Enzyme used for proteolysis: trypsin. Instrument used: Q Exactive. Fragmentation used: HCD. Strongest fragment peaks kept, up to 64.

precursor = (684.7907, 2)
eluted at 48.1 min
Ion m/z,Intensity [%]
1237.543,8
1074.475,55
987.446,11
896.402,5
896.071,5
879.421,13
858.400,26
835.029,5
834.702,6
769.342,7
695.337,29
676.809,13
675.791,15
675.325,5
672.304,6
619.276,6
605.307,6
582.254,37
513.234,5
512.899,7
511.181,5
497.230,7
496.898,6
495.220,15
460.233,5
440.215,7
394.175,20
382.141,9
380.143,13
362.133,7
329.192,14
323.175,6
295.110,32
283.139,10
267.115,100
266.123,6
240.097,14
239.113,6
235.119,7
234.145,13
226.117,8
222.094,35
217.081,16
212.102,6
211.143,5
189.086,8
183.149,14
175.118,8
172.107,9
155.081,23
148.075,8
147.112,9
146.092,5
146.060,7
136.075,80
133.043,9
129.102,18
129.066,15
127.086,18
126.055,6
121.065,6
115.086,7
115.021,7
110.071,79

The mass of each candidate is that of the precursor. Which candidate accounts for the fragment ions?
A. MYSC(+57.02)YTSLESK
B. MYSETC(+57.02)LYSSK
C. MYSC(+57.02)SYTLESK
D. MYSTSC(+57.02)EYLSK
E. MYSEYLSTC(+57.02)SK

Answer: E

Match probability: 99%
Labelled peaks:
* 267.115 = a(2)
* 136.075 = immonium Y
* 1074.475 = y(9)
* 582.254 = y(5)
* 295.110 = b(2)
* 695.337 = y(6)
* 858.400 = y(7)
* 394.175 = y(3)
* 129.102 = y(1)-H2O
* 217.081 = internal SE
* 495.220 = y(4)
* 675.791 = precursor-H2O++
* 380.143 = internal YSE
* 234.145 = y(2)
* 987.446 = y(8)
* 147.112 = y(1)
* 133.043 = immonium C(cam)
* 382.141 = b(3)
* 1237.543 = y(10)
* 189.086 = internal ST
* 362.133 = internal YSE-H2O
* 619.276 = y(10)++
* 511.181 = b(4)